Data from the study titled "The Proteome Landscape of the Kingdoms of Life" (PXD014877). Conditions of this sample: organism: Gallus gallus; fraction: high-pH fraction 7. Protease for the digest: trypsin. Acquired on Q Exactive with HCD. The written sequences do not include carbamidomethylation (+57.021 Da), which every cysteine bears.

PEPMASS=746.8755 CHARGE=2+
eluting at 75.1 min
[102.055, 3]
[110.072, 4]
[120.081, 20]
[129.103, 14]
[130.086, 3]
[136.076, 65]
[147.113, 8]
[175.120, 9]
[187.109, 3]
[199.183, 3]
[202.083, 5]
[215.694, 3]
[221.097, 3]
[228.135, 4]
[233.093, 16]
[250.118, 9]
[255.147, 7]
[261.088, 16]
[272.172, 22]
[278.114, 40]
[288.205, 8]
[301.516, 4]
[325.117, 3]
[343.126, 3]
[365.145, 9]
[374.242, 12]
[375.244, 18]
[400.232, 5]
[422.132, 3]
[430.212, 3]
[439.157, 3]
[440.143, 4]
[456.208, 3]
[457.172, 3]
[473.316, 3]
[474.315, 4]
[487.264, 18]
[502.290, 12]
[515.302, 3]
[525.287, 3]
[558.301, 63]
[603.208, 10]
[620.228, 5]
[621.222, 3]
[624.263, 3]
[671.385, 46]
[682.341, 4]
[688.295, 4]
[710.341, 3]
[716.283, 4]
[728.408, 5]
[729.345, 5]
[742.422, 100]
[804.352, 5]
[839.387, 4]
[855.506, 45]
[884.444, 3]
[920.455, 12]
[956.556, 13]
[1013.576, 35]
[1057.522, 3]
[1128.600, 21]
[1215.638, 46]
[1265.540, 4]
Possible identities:
1. YNSDGTIAIASQPR (very strong, 99%)
Mods: none
Theoretical neutral mass: 1491.7318 Da
Share of listed intensity explained: 71%
Backbone bonds with an ion: 12 of 13
Order not shown by the fragments: Y1-N2
Peak labels: {"imm Y": 136.076, "y1": 175.120, "int NS": 202.083, "a2": 250.118, "y2-NH3": 255.147, "b2-NH3": 261.088, "y2": 272.172, "b2": 278.114, "b3": 365.145, "y3": 400.232, "y4": 487.264, "y5": 558.301, "b6-H2O": 620.228, "b6-NH3": 621.222, "y6": 671.385, "y7": 742.422, "b8-H2O": 804.352, "y8": 855.506, "y9": 956.556, "y10": 1013.576, "y11": 1128.600, "y12": 1215.638}